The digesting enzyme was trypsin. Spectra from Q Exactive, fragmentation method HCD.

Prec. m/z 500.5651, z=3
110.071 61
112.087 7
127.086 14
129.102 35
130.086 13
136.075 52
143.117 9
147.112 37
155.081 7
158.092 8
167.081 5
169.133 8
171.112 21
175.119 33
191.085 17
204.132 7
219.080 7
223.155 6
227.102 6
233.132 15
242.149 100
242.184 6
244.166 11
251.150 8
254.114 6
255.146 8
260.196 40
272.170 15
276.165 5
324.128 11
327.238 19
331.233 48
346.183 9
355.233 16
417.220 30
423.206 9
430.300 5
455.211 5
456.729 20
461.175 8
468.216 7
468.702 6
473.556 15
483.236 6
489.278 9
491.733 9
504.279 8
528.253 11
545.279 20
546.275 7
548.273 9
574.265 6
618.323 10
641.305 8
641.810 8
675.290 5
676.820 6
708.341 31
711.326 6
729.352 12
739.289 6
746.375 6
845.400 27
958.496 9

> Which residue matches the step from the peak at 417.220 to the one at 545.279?
That is a gap of 128.059, so it matches glutamine (Q) (residue mass 128.059).

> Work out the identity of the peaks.
110.071: H immonium, 112.087: R-NH3 immonium, 136.075: Y immonium, 155.081: b2-CH4SO, 158.092: y1-NH3, 175.119: y1, 191.085: a2, 219.080: b2, 324.128: GEH internal, 346.183: y3, 417.220: y4, 423.206: y7^2, 528.253: y5-NH3, 545.279: y5, 548.273: y9^2, 641.305: y11^2, 641.810: y11^2+i, 676.820: y12^2, 708.341: y6, 845.400: y7

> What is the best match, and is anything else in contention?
{"M(ox)AGEHLHYQAGNR": 0.99}

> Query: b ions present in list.
b2.

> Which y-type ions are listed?
y1, y3, y4, y5, y6, y7, y9, y11 and y12.

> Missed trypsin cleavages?
No missed sites.

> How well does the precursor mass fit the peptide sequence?
Expected m/z 500.5651; deviation 0.0 ppm.